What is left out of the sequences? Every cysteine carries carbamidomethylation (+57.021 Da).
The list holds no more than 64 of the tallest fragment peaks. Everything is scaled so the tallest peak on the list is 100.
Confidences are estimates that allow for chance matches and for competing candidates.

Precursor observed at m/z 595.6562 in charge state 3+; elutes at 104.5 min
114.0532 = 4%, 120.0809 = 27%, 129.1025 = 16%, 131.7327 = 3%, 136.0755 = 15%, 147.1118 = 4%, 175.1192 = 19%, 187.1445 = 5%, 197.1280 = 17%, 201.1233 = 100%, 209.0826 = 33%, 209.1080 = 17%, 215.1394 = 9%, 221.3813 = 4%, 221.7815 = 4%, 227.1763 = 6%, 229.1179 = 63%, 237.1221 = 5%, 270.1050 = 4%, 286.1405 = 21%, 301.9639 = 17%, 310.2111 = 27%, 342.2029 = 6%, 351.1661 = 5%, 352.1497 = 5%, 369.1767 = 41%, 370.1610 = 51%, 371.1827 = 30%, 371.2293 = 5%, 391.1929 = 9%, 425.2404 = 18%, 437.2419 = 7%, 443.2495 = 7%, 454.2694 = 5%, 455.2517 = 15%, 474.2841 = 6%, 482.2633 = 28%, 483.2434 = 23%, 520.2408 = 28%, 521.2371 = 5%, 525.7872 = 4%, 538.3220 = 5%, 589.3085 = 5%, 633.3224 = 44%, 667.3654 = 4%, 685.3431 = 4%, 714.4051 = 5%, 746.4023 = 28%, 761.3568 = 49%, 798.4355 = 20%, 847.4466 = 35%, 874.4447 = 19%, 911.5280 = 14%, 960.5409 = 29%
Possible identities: {"VKDGDLGLLLGDDWIR": "probable"}
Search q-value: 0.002
From protein: Exocyst complex component EXO70B1 (EXO70B1, Q9FGH9)
Location: 480-495
Species: Arabidopsis thaliana
Neutral mass: 1783.947 Da
Identified fragments:
* 175.1192 = y1
* 474.2841 = y3
* 589.3085 = y4
* 761.3568 = y6
* 874.4447 = y7
* 685.3431 = b7
* 798.4355 = b8
* 911.5280 = b9

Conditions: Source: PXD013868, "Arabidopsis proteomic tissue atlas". The sample was sourced from Arabidopsis thaliana. Sample conditions: strain: Columbia-0; genotype: wild type. Proteins were proteolysed with trypsin. For these measurements the instrument was Q Exactive HF and fragmentation was done by HCD.